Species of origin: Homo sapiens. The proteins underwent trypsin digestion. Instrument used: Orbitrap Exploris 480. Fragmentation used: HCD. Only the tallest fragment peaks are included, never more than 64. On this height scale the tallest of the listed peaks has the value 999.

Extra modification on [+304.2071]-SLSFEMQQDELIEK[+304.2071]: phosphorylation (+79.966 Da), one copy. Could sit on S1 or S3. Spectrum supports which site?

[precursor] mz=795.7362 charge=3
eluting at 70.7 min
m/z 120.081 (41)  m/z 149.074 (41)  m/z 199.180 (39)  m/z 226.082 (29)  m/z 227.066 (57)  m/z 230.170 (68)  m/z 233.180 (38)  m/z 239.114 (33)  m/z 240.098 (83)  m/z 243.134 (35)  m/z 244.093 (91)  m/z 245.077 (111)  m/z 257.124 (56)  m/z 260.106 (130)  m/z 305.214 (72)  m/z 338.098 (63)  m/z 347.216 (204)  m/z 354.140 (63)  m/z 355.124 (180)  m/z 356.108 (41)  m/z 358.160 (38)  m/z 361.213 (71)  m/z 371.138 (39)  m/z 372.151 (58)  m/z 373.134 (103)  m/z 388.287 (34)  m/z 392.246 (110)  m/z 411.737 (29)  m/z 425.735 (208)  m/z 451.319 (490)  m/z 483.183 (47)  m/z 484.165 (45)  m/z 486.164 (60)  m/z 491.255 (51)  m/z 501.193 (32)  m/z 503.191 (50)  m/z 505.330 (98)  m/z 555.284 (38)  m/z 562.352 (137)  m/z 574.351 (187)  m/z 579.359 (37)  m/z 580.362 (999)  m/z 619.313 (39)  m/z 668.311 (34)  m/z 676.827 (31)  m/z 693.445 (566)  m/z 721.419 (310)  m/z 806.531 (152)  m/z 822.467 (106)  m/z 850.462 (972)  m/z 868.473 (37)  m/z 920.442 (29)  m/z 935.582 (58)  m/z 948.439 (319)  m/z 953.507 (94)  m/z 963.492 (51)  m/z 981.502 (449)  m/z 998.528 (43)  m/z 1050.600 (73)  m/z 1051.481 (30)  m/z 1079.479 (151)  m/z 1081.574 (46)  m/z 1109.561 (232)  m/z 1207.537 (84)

Ion(s) b1 at 392.246 and b2 at 505.330: match for S3, no match for S1. S3 carries the modification: [+304.2071]-SLS[+79.9663]FEMQQDELIEK[+304.2071].

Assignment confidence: secure, 99%
Ion assignments:
580.362 y2
850.462 b5-H3PO4
693.445 y3
451.319 y1
981.502 b6-H3PO4
948.439 b5
721.419 b4-H3PO4
1109.561 b7-H3PO4
574.351 b3-H3PO4
355.124 internal-QDE-H2O
806.531 y4
1079.479 b6
562.352 y2-H2O
260.106 internal-MQ
245.077 internal-DE
392.246 b1
373.134 internal-QDE
505.330 b2
244.093 internal-QD
1207.537 b7
1050.600 y6
305.214 cleaved tag
372.151 internal-QQD
227.066 internal-DE-H2O
257.124 internal-QQ
503.191 internal-MQQD
120.081 F immonium
358.160 internal-DEL
243.134 internal-EL
501.193 internal-QQDE
1051.481 a6
920.442 a5